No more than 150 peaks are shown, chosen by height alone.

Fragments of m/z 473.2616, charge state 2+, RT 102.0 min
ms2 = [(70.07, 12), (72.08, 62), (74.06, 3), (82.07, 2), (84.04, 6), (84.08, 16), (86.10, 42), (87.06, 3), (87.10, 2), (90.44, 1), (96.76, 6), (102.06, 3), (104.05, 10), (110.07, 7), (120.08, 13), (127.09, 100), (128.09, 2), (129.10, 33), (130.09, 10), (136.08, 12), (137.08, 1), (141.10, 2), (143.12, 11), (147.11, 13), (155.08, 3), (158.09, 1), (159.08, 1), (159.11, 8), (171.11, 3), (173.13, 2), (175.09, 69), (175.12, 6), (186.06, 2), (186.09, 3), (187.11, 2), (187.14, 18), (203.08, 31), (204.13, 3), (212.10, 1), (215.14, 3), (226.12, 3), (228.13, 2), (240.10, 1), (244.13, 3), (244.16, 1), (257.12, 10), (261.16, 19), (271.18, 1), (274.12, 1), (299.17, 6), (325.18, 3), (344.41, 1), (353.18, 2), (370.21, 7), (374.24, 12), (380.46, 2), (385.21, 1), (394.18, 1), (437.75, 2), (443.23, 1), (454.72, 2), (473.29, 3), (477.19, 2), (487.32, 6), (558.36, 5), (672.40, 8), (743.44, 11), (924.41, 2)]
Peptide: AMANALLNK, 0.99
Molecular formula: C40H72N12O12S | Theoretical neutral mass: 944.5113 Da | Explained intensity: 50% | Cleavages seen: 8 of 8 | Protein match: glycine hydroxymethyltransferase (TRIADDRAFT_53932, B3RMF1) | Observed mass: 944.509 Da
Annotation:
* 147.11 = y1
* 261.16 = y2
* 374.24 = y3
* 487.32 = y4
* 244.16 = y4^2
* 558.36 = y5
* 672.40 = y6
* 743.44 = y7
* 437.75 = y8^2
* 203.08 = b2
* 274.12 = b3
* 129.10 = y1-H2O
* 130.09 = y1-NH3
* 244.13 = y2-NH3
* 175.09 = a2
* 257.12 = internal ANA
* 299.17 = internal NAL
* 370.21 = internal ANAL
* 84.08 = K-NH3 immonium
* 86.10 = L/I immonium
* 87.06 = N immonium
* 104.05 = M immonium
* 87.10 = L/I immonium iso1

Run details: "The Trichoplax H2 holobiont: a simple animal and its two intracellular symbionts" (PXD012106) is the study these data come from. The sample was taken from Trichoplax sp. H2. Recorded for this sample: material: whole animals. The sample was digested using trypsin. Instrument = Q Exactive; fragmentation = HCD.